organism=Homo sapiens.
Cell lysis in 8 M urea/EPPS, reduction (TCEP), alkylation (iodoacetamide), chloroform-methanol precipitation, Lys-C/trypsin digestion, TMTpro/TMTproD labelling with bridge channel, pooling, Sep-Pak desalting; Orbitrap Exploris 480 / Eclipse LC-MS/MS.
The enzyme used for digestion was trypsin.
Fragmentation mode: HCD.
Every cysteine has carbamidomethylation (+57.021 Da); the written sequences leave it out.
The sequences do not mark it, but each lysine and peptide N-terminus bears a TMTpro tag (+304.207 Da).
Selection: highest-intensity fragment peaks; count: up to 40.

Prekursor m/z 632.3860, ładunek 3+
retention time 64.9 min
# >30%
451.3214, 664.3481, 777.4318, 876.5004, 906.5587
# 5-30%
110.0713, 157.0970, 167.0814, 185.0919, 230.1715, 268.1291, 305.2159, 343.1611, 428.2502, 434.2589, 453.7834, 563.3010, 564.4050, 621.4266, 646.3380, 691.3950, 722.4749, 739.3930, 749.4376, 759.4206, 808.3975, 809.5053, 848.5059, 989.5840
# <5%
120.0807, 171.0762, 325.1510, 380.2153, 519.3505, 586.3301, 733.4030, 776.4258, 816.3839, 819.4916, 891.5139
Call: EETLVIPSTGIK
Confidence: near certain
Alternatives: none in contention
Elemental formula: C73[13C]14H149N15[15N]4O26
Monoisotopic mass: 1894.1272 Da
Taxon: Homo sapiens
Stretches of unproven order: none
Assigned peaks:
777.4318 → b4
876.5004 → b5
451.3214 → y1
664.3481 → b3
906.5587 → y6
621.4266 → y3
809.5053 → y5
722.4749 → y4
646.3380 → b3-H2O
564.4050 → y2
989.5840 → b6
749.4376 → a4
157.0970 → int PS-CO
185.0919 → int PS
563.3010 → b2
759.4206 → b4-H2O
453.7834 → y6 2+
167.0814 → int PS-H2O
848.5059 → a5
434.2589 → b1
305.2159 → whole tag
343.1611 → int PSTG